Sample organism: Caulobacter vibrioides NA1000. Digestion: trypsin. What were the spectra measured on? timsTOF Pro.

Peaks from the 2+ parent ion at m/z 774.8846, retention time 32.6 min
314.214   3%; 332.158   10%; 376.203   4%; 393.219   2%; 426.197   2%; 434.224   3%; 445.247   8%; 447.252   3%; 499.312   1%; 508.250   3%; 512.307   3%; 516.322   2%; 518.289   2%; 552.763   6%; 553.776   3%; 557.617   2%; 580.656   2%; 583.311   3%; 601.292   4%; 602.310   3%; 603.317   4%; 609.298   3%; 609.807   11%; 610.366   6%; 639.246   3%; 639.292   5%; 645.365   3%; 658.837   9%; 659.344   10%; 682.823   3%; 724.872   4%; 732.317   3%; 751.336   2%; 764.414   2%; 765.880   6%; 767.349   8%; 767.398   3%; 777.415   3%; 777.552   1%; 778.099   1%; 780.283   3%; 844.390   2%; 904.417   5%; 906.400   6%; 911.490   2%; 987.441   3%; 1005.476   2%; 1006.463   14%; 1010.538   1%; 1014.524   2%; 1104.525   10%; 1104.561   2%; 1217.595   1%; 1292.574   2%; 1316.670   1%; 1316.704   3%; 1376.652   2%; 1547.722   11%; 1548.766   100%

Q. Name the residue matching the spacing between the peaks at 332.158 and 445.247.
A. That is a gap of 113.089, so it matches leucine or isoleucine (L/I) (residue mass 113.084).

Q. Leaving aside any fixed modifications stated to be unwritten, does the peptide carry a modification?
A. Nope.

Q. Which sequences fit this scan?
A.
1. TMVIVTHQMDFAR (confidence 0.99)

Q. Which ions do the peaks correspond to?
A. 393.219 [y3]; 508.250 [y4]; 639.292 [y5]; 767.349 [y6]; 904.417 [y7]; 1005.476 [y8]; 1104.525 [y9]; 552.763 [y9²⁺]; 1217.595 [y10]; 609.298 [y10²⁺]; 1316.670 [y11]; 658.837 [y11²⁺]; 332.158 [b3]; 445.247 [b4]; 645.365 [b6]; 376.203 [y3-NH3]; 987.441 [y8-H2O]; 764.414 [b7-H2O]; 765.880 [p-H2O²⁺]; 1548.766 [p]; 659.344 [y11²⁺ isotope]